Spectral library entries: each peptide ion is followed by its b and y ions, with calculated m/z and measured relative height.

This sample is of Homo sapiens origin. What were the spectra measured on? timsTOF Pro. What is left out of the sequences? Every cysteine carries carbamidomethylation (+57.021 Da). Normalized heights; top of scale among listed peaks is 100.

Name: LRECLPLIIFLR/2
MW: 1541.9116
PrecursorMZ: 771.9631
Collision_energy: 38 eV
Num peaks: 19
270.192 18 b2+
288.203 15 y2+
399.235 30 b3+
435.271 39 y3+
548.355 30 y4+
559.266 29 b4+
661.440 38 y5+
672.350 61 b5+
769.403 3 b6+
774.524 10 y6+
871.576 100 y7+
882.487 49 b7+
984.660 28 y8+
995.571 61 b8+
1108.655 43 b9+
1144.691 29 y9+
1255.723 16 b10+
1273.734 31 y10+
1368.807 16 b11+

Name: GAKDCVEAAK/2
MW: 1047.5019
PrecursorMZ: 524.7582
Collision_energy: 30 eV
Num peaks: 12
257.161 18 b3+
289.187 43 y3+
372.188 50 b4+
418.230 60 y4+
517.298 34 y5+
532.218 48 b5+
631.287 18 b6+
677.329 100 y6+
760.329 18 b7+
792.356 74 y7+
831.367 34 b8+
920.451 21 y8+

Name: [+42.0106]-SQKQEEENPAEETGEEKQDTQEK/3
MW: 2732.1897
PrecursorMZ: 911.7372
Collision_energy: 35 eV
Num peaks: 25
386.203 12 b3+
404.214 57 y3+
505.262 40 y4+
508.220 73 b8++
514.262 49 b4+
596.278 90 y10++
620.289 62 y5+
643.305 47 b5+
646.802 58 y11++
656.786 30 b11++
711.323 100 y12++
748.347 48 y6+
772.347 24 b6+
859.889 49 y15++
901.390 11 b7+
916.911 27 y16++
981.432 44 y17++
1015.433 26 b8+
1045.953 24 y18++
1110.475 15 y19++
1112.485 55 b9+
1114.975 11 b19++
1174.504 48 y20++
1191.549 25 y10+
1542.655 55 b13+

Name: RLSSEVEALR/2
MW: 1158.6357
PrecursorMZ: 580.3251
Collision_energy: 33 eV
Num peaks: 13
288.203 47 y2+
359.240 78 y3+
444.257 63 b4+
488.283 98 y4+
573.299 72 b5+
587.351 98 y5+
672.367 40 b6+
801.410 100 b7+
803.426 93 y7+
872.447 70 b8+
890.458 77 y8+
985.531 77 b9+
1003.542 95 y9+

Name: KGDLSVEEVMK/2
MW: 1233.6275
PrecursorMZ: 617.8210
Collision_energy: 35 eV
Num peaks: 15
301.151 98 b3+
377.222 30 y3+
501.267 24 b5+
506.264 28 y4+
600.335 52 b6+
635.307 67 y5+
729.378 65 b7+
734.375 78 y6+
821.407 56 y7+
858.420 100 b8+
934.491 65 y8+
957.489 52 b9+
1049.518 27 y9+
1088.529 13 b10+
1106.540 58 y10+

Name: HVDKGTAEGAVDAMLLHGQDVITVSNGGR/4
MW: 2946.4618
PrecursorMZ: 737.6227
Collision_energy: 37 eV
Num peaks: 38
237.135 22 b2+
352.162 14 b3+
355.185 20 b7++
403.205 17 y4+
419.706 29 b8++
448.217 36 b9++
480.257 18 b4+
483.736 85 b10++
490.237 24 y5+
533.270 29 b11++
537.278 10 b5+
589.305 24 y6+
590.783 11 b12++
626.302 16 b13++
638.326 26 b6+
670.339 28 y13++
690.353 34 y7+
691.822 36 b14++
748.364 14 b15++
783.423 23 y15++
803.437 16 y8+
838.405 22 b8+
848.944 24 y16++
873.436 12 b17++
884.462 39 y17++
895.427 33 b9+
902.505 15 y9+
941.976 34 y18++
966.464 15 b10+
991.510 32 y19++
1017.532 18 y10+
1023.489 100 b20++
1027.028 16 y20++
1055.539 33 y21++
1073.023 19 b21++
1120.060 32 y22++
1202.612 20 y12+
1339.671 11 y13+

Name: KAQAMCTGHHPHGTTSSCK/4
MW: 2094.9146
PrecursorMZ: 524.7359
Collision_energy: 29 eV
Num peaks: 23
307.143 50 y2+
394.175 18 y3+
399.235 19 b4+
439.195 100 y8++
481.208 45 y4+
487.722 72 y9++
493.221 42 b9++
530.276 57 b5+
561.750 43 b10++
582.255 21 y5+
624.781 57 y11++
653.291 43 y12++
678.806 38 b12++
683.303 23 y6+
690.306 33 b6+
703.815 19 y13++
740.324 70 y7+
783.830 21 y14++
849.351 68 y15++
877.383 37 y8+
974.436 30 y9+
975.412 30 b18++
985.434 39 b9+

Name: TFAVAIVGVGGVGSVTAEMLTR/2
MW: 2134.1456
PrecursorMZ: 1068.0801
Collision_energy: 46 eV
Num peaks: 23
276.167 49 y2+
320.160 7 b3+
389.251 41 y3+
419.229 85 b4+
490.266 94 b5+
520.291 40 y4+
603.350 31 b6+
649.334 29 y5+
702.419 100 b7+
720.371 24 y6+
759.440 56 b8+
821.419 7 y7+
858.508 34 b9+
920.487 30 y8+
972.551 16 b11+
1007.519 56 y9+
1064.541 32 y10+
1220.630 7 y12+
1277.652 25 y13+
1376.720 8 y14+
1433.742 33 y15+
1486.826 21 b17+
1532.810 8 y16+

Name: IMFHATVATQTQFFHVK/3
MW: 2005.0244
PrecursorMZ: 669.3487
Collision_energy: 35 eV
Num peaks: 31
246.181 100 y2+
265.133 44 b4++
339.192 44 y5++
351.176 18 b6++
383.240 57 y3+
392.200 43 b3+
400.710 25 b7++
453.745 25 y7++
486.752 46 b9++
517.775 42 y8++
529.259 42 b4+
530.309 81 y4+
550.781 35 b10++
568.298 39 y9++
600.296 50 b5+
601.305 26 b11++
677.377 57 y5+
701.344 68 b6+
738.869 29 b13++
739.394 76 y13++
800.412 54 b7+
805.436 45 y6+
807.923 42 y14++
871.449 73 b8+
881.457 24 y15++
906.483 36 y7+
972.497 22 b9+
1034.542 7 y8+
1100.556 40 b10+
1135.589 8 y9+
1206.627 15 y10+

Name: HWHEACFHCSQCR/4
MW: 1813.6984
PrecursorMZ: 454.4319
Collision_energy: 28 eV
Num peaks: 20
295.627 37 b4++
324.146 35 b2+
335.150 5 y2+
424.169 57 y6++
461.204 23 b3+
463.208 26 y3+
484.695 17 b7++
497.703 40 y7++
550.240 71 y4+
553.225 16 b8++
577.718 14 y8++
590.247 16 b4+
613.237 12 y9++
661.284 31 b5+
710.271 100 y5+
746.287 5 y11++
821.315 10 b6+
847.330 28 y6+
968.383 13 b7+
994.398 24 y7+

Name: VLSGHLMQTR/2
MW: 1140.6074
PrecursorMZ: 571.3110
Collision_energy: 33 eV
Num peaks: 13
213.160 61 b2+
276.167 40 y2+
357.213 40 b4+
404.225 30 y3+
494.272 59 b5+
535.266 73 y4+
607.356 25 b6+
648.350 100 y5+
738.397 19 b7+
785.409 8 y6+
842.430 37 y7+
929.462 71 y8+
1042.546 9 y9+

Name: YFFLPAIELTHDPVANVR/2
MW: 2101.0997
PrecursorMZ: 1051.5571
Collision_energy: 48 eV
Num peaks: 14
311.139 60 b2+
388.230 35 y3+
458.207 51 b3+
571.292 45 b4+
655.389 100 y6+
739.381 58 b6+
770.416 52 y7+
852.465 41 b7+
907.474 45 y8+
981.508 26 b8+
1008.522 13 y9+
1121.606 41 y10+
1250.649 27 y11+
1531.823 33 y14+